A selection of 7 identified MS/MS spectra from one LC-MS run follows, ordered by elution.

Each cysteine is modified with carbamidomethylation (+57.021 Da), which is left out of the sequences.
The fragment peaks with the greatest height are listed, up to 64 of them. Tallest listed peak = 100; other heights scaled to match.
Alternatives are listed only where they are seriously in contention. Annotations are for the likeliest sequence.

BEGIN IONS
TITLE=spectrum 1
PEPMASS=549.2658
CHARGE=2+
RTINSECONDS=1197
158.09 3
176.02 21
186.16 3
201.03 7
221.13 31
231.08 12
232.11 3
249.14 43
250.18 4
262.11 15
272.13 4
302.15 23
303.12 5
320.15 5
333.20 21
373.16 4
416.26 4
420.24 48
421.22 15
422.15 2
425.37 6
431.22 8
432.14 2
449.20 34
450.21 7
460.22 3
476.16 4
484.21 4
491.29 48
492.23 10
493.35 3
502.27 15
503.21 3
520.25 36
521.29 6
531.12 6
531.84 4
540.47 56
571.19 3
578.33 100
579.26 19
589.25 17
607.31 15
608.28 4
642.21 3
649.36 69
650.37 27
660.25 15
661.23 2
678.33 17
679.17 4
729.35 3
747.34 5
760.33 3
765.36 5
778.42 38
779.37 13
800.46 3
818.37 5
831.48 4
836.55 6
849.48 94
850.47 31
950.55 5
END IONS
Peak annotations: y1-17 158.09; a2 221.13; b2-18 231.08; b2 249.14; y2 262.11; b3-18 302.15; b3 320.15; y3 333.20; y4 420.24; y9^2+ 425.37; b4-18 431.22; b4-18 M+1 432.14; b4 449.20; b4 M+1 450.21; y5 491.29; y5 M+1 492.23; b5-18 502.27; b5-18 M+1 503.21; b5 520.25; b5 M+1 521.29; precursor-18^2+ 540.47; y6 578.33; y6 M+1 579.26; b6-18 589.25; b6 607.31; b6 M+1 608.28; y7 649.36; y7 M+1 650.37; b7-18 660.25; b7-18 M+1 661.23; b7 678.33; b7 M+1 679.17; b8-18 747.34; y8-18 760.33; b8 765.36; y8 778.42; y8 M+1 779.37; b9-18 818.37; y9-18 831.48; y9 849.48; y9 M+1 850.47; y10 950.55
ID: FTAEASASASR (99%)
PTMs: none
Calculated monoisotopic mass: 1096.5149 Da
Error: +2.0 ppm

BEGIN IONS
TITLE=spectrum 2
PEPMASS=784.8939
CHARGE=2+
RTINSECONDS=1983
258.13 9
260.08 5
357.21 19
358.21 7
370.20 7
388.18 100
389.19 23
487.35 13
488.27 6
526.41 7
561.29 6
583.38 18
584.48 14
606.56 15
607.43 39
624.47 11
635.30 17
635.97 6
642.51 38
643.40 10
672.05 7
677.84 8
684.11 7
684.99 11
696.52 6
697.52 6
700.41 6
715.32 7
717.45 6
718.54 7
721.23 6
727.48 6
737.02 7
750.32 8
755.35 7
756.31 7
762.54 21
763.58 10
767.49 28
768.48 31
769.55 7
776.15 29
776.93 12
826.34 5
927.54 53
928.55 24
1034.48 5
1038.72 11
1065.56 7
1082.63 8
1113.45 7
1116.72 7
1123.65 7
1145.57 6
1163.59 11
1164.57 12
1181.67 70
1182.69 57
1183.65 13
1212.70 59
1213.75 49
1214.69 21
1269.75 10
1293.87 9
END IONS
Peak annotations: a3 258.13; b4 357.21; y4-18 370.20; y4 388.18; y4 M+1 389.19; y5 487.35; b7-18 624.47; y13^2+ or b7 642.51; y7-18 697.52; y7 715.32; precursor-18^2+ 776.15; y9 927.54; y9 M+1 928.55; b11-17 1065.56; b11 1082.63; b12-18 1163.59; b12 1181.67; b12 M+1 1182.69; y12 1212.70; y12 M+1 1213.75
ID: VGEAPSTPDEVVPGSK (90%)
PTMs: none
Calculated monoisotopic mass: 1567.7730 Da
Error: +0.2 ppm

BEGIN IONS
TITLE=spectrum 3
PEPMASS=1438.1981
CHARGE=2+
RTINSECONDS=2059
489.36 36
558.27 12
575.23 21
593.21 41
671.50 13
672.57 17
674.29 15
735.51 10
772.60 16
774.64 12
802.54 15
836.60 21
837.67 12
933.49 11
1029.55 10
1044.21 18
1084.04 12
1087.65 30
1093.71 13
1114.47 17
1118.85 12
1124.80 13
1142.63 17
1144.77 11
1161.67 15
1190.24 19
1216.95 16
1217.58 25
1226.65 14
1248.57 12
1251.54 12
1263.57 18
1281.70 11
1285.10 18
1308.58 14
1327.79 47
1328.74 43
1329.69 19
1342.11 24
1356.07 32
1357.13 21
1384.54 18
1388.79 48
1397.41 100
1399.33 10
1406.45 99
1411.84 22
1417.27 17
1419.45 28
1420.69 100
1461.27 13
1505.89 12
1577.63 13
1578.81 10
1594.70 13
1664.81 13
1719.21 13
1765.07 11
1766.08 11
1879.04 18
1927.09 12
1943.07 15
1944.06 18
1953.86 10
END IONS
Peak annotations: y4 489.36; b5-18 575.23; b5 593.21; b6-18 674.29; y6 735.51; b7-18 802.54; y7 836.60; y7 M+1 837.67; b8 933.49; b9-18 1029.55; y10 1093.71; b10-18 1142.63; b20^2+ 1144.77; y12 1281.70; b13-17 1577.63; b13 1594.70; b14-17 1664.81; y17 1943.07; y17 M+1 1944.06
ID: ENHPDVQINLHCHSTTGVTM(ox)VTLQK (90%)
PTMs: oxidation on M20
Calculated monoisotopic mass: 2874.3753 Da
Error: +2.2 ppm

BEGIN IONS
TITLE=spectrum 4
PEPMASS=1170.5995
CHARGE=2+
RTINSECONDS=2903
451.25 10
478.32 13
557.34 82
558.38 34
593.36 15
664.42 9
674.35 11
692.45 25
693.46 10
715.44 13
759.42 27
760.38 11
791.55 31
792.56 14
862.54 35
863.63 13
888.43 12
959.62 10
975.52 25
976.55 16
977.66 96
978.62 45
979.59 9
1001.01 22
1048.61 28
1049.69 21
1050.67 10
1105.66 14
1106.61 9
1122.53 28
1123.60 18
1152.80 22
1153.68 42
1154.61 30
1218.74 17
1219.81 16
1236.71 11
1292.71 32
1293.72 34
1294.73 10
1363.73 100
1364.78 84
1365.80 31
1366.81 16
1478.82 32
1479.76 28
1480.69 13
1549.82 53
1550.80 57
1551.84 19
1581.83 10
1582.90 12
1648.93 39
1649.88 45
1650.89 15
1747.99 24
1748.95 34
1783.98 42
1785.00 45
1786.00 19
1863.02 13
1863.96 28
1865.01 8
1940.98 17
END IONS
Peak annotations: b4 478.32; y5 557.34; y5 M+1 558.38; b5 593.36; a6 664.42; b6 692.45; b6 M+1 693.46; y7 759.42; y7 M+1 760.38; b7 791.55; b7 M+1 792.56; b8 862.54; b8 M+1 863.63; y8 888.43; b9-18 959.62; y9 975.52; y9 M+1 976.55; b9 977.66; b9 M+1 978.62; b10 1048.61; b10 M+1 1049.69; b11 1105.66; b11 M+1 1106.61; y10 1122.53; y10 M+1 1123.60; b12 1218.74; b12 M+1 1219.81; y12 1292.71; y13 1363.73; y13 M+1 1364.78; y14 1478.82; y14 M+1 1479.76; y15 1549.82; y15 M+1 1550.80; b15 1581.83; b15 M+1 1582.90; y16 1648.93; y16 M+1 1649.88; y17 1747.99; b17 1783.98; b17 M+1 1785.00; y18 1863.02
ID: KIVHDVVADAGLFSESDGVEPR (99%)
PTMs: none
Calculated monoisotopic mass: 2339.1757 Da
Error: +3.7 ppm

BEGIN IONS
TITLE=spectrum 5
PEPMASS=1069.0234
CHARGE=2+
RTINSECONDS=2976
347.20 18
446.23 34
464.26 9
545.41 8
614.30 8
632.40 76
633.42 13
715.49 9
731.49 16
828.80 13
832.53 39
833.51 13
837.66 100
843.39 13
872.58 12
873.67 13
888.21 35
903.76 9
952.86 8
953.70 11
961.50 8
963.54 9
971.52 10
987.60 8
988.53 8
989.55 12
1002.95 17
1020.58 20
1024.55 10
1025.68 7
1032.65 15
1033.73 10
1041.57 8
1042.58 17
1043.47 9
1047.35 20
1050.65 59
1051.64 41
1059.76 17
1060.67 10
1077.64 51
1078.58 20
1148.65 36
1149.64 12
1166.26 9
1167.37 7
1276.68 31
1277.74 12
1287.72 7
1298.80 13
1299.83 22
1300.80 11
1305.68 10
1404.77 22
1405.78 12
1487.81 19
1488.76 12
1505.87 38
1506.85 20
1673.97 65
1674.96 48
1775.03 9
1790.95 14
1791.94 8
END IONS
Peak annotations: y3 347.20; y4 446.23; b5 464.26; y5 545.41; b7-18 or y6-18 614.30; y6 or b7 632.40; b8-18 715.49; y7 731.49; y8 832.53; y17^2+ 837.66; b9-18 843.39; y18^2+ 888.21; y9 963.54; b10-18 971.52; b10 989.55; y10 1020.58; b11-18 1042.58; b11-18 M+1 1043.47; y11 1077.64; y11 M+1 1078.58; y12 1148.65; y12 M+1 1149.64; y13 1276.68; y13 M+1 1277.74; b14-18 1287.72; b14 1305.68; y14 1404.77; y14 M+1 1405.78; b16-18 or y15-18 1487.81; y15 1505.87; y15 M+1 1506.85; y17 1673.97; y17 M+1 1674.96; y18 1775.03; b19 1790.95; b19 M+1 1791.94
ID: GSAFTPATQQAGGMTVSVVGDR (99%)
PTMs: none
Calculated monoisotopic mass: 2136.0270 Da
Error: +2.5 ppm

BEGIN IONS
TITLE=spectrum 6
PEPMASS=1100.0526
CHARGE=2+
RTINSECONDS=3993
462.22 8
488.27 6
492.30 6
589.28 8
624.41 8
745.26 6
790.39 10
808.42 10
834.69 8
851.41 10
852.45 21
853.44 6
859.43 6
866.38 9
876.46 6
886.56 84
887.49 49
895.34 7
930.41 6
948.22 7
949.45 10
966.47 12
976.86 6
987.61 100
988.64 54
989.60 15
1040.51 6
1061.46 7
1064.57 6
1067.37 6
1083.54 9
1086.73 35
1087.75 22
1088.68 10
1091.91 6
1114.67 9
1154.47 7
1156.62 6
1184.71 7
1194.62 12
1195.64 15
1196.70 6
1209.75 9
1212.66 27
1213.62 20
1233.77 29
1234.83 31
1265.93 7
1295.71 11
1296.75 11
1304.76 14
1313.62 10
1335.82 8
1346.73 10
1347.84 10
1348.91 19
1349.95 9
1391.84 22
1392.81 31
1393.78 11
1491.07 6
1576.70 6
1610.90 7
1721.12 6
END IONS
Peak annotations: b5-18 462.22; y4 488.27; y5 589.28; b9-18 790.39; b9 808.42; y8 886.56; y8 M+1 887.49; b10 895.34; b11 966.47; y9 987.61; y9 M+1 988.64; y10 1086.73; y10 M+1 1087.75; a13 1184.71; b13-18 1194.62; b13 1212.66; b13 M+1 1213.62; y11 1233.77; b14-18 1295.71; b14-18 M+1 1296.75; y12 1304.76; b14 1313.62; y13 1391.84; b17 1610.90
ID: SAASYGGDVSAFVTPTVTEALR (90%)
PTMs: none
Calculated monoisotopic mass: 2198.0855 Da
Error: +2.3 ppm

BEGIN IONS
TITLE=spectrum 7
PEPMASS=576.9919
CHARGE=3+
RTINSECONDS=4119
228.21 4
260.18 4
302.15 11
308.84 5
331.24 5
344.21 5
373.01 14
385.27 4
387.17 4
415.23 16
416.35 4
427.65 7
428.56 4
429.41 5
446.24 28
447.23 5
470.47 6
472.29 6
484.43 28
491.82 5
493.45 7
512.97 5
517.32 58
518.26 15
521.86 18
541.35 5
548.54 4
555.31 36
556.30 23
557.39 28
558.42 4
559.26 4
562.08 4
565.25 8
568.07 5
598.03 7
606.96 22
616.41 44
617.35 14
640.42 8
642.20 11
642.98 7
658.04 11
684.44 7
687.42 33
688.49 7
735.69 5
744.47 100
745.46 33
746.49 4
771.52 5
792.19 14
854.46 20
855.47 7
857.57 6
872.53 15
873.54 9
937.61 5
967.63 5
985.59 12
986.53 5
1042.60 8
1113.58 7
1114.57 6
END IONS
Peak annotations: y2 260.18; b3 302.15; y6^2+ 308.84; y3 331.24; y7^2+ 344.21; y8^2+ 373.01; b4 415.23; b4 M+1 416.35; y9^2+ 429.41; y4 446.24; y4 M+1 447.23; b5 472.29; b10-18^2+ 484.43; b10^2+ 493.45; y5 517.32; y5 M+1 518.26; b6-18 555.31; b12^2+ 557.39; b13^2+ 606.96; y6 616.41; y6 M+1 617.35; b14^2+ 642.20; y14^2+ 658.04; y7 687.42; y7 M+1 688.49; y8 744.47; y8 M+1 745.46; b8 771.52; b17^2+ 792.19; b9-18 854.46; b9-18 M+1 855.47; y9 857.57; b9 872.53; b9 M+1 873.54; b10 985.59; b10 M+1 986.53; b11 1042.60; b12 1113.58; b12 M+1 1114.57
ID: IGMLGTPTTIGAVADALK (99%)
PTMs: none
Calculated monoisotopic mass: 1727.9492 Da
Error: +2.7 ppm

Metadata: Sample from Cutibacterium granulosum DSM 20700. Peptides were produced with trypsin as the protease. MS instrument: Orbitrap Fusion Lumos | fragmentation: CID. Fragment tolerance: 0.5 m/z.